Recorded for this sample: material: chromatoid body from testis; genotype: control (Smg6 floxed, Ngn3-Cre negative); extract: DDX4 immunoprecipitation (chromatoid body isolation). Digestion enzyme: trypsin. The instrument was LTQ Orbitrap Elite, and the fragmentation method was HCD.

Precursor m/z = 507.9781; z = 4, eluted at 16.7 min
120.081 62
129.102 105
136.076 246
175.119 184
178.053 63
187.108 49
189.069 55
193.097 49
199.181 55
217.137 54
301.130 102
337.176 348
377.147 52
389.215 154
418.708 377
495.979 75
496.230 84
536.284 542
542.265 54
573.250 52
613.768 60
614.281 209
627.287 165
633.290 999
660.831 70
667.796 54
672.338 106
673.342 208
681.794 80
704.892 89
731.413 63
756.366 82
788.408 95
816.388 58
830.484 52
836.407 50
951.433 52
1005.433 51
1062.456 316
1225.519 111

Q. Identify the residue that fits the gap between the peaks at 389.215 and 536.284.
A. The observed gap, 147.069, agrees with the residue mass of phenylalanine (F), 147.068.

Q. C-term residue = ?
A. It is arginine (R).

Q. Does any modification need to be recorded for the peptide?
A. Nope.

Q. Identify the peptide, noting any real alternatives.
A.
1. MGSERLEGSMDYHFVDR, very high, 99%

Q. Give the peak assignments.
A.
y1+ 175.119
y3+ 389.215
y4+ 536.284
y5+ 673.342
y5++ 337.176
y6+ 836.407
y6++ 418.708
y7+ 951.433
y10++ 613.768
y15+++ 614.281
y16+++ 633.290
b2+ 189.069
internal YH 301.130
immonium F 120.081
immonium Y 136.076

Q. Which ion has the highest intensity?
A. m/z 633.290 is due to y16+++, that is, the last 16 residues (GSERLEGSMDYHFVDR), charge 3+.